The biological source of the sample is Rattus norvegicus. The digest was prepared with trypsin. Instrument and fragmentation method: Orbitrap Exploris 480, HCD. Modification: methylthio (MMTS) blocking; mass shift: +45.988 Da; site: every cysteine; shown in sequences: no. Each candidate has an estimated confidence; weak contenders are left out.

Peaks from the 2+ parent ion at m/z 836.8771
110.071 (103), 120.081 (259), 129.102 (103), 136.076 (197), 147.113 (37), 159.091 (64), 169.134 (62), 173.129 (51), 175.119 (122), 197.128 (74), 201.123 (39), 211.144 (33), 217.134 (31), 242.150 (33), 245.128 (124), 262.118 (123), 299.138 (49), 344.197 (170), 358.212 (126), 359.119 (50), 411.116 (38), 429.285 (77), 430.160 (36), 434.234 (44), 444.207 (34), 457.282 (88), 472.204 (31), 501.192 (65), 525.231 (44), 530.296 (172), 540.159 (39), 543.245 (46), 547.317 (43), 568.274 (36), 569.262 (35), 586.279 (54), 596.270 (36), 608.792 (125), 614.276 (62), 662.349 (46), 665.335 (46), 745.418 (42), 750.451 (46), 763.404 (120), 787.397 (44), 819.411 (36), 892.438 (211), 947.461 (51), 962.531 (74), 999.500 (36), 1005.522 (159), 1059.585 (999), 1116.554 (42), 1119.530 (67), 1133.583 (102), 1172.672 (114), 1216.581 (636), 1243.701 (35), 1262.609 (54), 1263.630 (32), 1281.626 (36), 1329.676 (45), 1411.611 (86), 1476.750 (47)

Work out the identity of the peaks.
175.119 (y1), 434.234 (y4), 547.317 (y5), 662.349 (y6), 763.404 (y7), 892.438 (y8), 1005.522 (y9), 1133.583 (y10), 1262.609 (y11), 262.118 (b2), 411.116 (b3), 540.159 (b4), 1411.611 (b12), 245.128 (y2-17), 530.296 (y5-17), 1116.554 (y10-17), 120.081 (imm F)

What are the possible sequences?
FNCEQLETDLTASR
Confidence: strong, 90%
Likely interfering peptide: VPFLPGDSDLDQLTR, 2+, precursor 836.93. Ions: 197.128 (b2), 344.197 (b3), 457.282 (b4), 745.418 (y6), 1119.530 (y10), 1216.581 (y11)